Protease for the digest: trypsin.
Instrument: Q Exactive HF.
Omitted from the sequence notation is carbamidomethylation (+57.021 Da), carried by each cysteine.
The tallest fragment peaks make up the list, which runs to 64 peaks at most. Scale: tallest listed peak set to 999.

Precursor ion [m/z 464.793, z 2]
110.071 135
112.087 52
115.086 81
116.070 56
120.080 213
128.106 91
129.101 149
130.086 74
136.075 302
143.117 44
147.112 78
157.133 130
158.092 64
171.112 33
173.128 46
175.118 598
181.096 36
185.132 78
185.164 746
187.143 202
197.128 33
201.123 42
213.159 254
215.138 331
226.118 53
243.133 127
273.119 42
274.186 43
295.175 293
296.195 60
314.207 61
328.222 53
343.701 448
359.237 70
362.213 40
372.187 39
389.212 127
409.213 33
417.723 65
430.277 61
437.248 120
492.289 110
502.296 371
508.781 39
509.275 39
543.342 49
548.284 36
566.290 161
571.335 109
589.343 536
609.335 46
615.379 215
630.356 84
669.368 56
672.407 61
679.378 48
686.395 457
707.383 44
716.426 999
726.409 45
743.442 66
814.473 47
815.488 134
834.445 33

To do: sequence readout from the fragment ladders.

The uncharged mass of the precursor at m/z 464.793 (2+) is 927.571 Da.

From a start of water plus a proton (19.018), the y ions read from the C-terminal end:
y1 175.118: +156.100 = R
y3 389.212: +214.094 = a mass that would fit D + V
y4 502.296: +113.084 = L/I
y5 615.379: +113.083 = L/I
y6 716.426: +101.047 = T
y7 815.488: +99.062 = V
From the end of the y ladder to the whole peptide (MH+): 113.09 = L/I

b ladder as read from the N-terminus, with a proton (1.007) as the base:
b2 213.159: +212.152 = a mass that would fit L/I + V
b3 314.207: +101.048 = T

From these steps alone: LVTLL<gap 214.094>R. L is written for L/I.

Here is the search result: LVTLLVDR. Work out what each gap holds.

Gap 214.094 -> VD (214.095)
Whole peptide: calculated 927.575 Da, measured 927.571.

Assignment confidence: 99%
Fragment ions: Imm-R-NH3 (112.09), y_1-NH3 (158.09), y_1 (175.12), a_2 (185.16), b_2 (213.16), y_2-NH3 (273.12), b_3-H2O (296.20), b_3 (314.21), int TLL (328.22), y_3-NH3 (372.19), y_3 (389.21), y_4 (502.30), y_5 (615.38), y_6 (716.43), y_7 (815.49)